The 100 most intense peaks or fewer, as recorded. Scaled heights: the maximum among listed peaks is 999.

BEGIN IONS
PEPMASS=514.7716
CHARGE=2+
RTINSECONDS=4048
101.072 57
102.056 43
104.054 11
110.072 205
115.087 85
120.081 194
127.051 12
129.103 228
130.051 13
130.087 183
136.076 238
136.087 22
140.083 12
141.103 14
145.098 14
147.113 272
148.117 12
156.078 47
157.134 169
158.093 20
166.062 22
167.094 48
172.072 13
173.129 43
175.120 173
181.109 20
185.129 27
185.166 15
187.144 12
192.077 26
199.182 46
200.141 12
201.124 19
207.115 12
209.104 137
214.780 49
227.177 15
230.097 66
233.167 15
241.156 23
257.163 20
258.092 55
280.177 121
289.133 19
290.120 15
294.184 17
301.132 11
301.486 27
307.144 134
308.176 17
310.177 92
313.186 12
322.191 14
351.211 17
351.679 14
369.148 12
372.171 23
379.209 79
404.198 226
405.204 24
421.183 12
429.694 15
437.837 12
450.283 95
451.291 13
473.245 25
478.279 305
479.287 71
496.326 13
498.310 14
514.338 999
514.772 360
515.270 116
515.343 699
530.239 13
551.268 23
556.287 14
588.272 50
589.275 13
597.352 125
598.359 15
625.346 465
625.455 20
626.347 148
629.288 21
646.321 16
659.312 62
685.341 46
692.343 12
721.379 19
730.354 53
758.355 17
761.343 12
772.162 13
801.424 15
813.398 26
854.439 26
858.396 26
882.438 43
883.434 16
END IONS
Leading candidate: (cam)-HIAVFPC(cam)K
Assignment confidence: 0.50
Could also be: H(cam)IAVFPC(cam)K (prob. 0.20)
These differ only in where the modification sits.
Ion assignments, taking the likeliest candidate: 110.072 -> imm H | 120.081 -> imm F | 129.103 -> y1-18 | 130.087 -> y1-17 | 147.113 -> y1 | 148.117 -> y1 13C | 157.134 -> internal IA-28 | 167.094 -> a1 | 185.129 -> internal IA | 230.097 -> internal PC(cam)-28 | 258.092 -> internal PC(cam) | 280.177 -> a2 | 289.133 -> y2-18 | 290.120 -> y2-17 | 307.144 -> y2 | 308.176 -> b2 | 351.211 -> a3 | 379.209 -> b3 | 404.198 -> y3 | 405.204 -> y3 13C | 450.283 -> a4 | 451.291 -> a4 13C | 478.279 -> b4 | 479.287 -> b4 13C | 514.772 -> prec^2 | 515.270 -> prec^2 13C | 551.268 -> y4 | 597.352 -> a5 | 598.359 -> a5 13C | 625.346 -> b5 | 626.347 -> b5 13C | 721.379 -> y6 | 854.439 -> a7 | 882.438 -> b7 | 883.434 -> b7 13C

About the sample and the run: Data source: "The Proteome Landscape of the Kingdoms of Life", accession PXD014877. Recorded for this sample: organism: Gallus gallus; fraction: high-pH fraction 7. The digesting enzyme was trypsin. Precursors were fragmented using HCD; instrument: Q Exactive.